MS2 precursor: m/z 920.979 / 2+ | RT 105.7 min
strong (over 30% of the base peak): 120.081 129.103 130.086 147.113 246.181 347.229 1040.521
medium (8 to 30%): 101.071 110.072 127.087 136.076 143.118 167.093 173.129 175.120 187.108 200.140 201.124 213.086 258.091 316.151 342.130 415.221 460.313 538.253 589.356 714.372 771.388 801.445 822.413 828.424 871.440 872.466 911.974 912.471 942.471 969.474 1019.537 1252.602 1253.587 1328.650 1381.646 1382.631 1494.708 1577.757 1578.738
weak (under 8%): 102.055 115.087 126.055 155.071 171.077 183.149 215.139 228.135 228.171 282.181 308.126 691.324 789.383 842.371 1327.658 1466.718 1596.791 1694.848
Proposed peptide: VSLDVNH(+57.02)FAPDELTVK (0.75); or none of these (0.25)
What each peak is: y1 = 147.113 | y2 = 246.181 | y3 = 347.229 | y4 = 460.313 | y5 = 589.356 | y7 = 801.445 | y8 = 872.466 | y9 = 1019.537 | y11 = 1327.658 | y13++ = 771.388 | y15++ = 871.440 | b2 = 187.108 | b4 = 415.221 | b7 = 822.413 | b8 = 969.474 | b9 = 1040.521 | b11 = 1252.602 | b12 = 1381.646 | b12++ = 691.324 | b13 = 1494.708 | b15 = 1694.848 | y1-H2O = 129.103 | y1-NH3 = 130.086 | y2-H2O = 228.171 | b3-H2O = 282.181 | b14-H2O = 1577.757 | b14-NH3 = 1578.738 | b14-H2O++ = 789.383 | precursor-H2O++ = 911.974 | precursor-NH3++ = 912.471 | internal SL-CO = 173.129 | internal SL = 201.124 | internal PD = 213.086 | internal LT = 215.139 | internal SLD = 316.151 | internal PDE = 342.130 | immonium E = 102.055 | immonium H = 110.072 | immonium F = 120.081

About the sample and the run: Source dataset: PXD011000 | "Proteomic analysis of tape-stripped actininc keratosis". The sample derives from Homo sapiens. Sample conditions: material: skin stratum corneum (tape strip); clinical group: actinic keratosis lesion. Cleaved with trypsin. Mass spectrometer: Q Exactive. Fragmentation method: HCD.